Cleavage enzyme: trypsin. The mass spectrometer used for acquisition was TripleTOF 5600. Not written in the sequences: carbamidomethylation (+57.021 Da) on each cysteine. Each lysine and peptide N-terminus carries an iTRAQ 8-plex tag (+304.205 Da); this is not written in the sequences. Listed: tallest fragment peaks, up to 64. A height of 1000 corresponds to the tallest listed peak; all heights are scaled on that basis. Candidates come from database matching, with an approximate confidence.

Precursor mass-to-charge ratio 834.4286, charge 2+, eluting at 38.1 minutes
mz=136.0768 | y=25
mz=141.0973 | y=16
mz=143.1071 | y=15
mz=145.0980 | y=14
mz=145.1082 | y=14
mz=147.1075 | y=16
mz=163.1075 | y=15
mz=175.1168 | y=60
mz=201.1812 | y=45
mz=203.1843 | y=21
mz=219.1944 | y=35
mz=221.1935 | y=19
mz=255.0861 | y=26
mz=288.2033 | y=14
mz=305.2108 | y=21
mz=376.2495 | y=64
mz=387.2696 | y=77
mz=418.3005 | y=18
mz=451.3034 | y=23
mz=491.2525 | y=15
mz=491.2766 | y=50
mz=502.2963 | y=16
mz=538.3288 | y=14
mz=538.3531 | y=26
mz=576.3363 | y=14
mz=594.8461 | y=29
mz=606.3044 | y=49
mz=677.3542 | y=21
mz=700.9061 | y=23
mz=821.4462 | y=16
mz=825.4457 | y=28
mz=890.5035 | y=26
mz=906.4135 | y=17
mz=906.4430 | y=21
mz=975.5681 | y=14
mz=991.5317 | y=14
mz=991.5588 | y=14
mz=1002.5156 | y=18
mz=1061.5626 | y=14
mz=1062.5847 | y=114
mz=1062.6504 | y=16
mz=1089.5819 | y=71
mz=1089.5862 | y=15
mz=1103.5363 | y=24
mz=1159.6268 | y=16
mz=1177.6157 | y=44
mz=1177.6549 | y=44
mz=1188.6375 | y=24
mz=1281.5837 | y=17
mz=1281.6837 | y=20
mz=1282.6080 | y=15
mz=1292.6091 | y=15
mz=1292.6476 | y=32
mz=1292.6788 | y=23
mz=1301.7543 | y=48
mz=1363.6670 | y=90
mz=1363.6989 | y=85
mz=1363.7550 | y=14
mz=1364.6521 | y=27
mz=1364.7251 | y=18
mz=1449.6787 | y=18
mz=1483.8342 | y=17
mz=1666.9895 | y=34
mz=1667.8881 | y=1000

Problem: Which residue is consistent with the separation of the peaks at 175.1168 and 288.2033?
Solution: The observed gap, 113.0865, agrees with the residue mass of leucine or isoleucine (L/I), 113.0841.

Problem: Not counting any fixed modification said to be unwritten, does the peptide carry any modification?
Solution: Modifications to report: none.

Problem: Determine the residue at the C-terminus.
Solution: Arginine (R).

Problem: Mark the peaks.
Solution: 175.1168 is y1; 288.2033 is y2; 305.2108 is intact tag; 376.2495 is b1; 387.2696 is y3; 491.2766 is b2; 502.2963 is y4; 606.3044 is b3; 677.3542 is b4; 825.4457 is precursor-H2O(2+); 890.5035 is y7; 906.4430 is b6; 991.5588 is y8; 1062.5847 is y9; 1159.6268 is y10-H2O; 1177.6157 is y10; 1292.6476 is y11; 1363.6670 is b10-NH3; 1364.6521 is b10-NH3 iso1; 1667.8881 is precursor

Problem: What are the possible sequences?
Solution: ADDATQFLDVIR
Assignment confidence: secure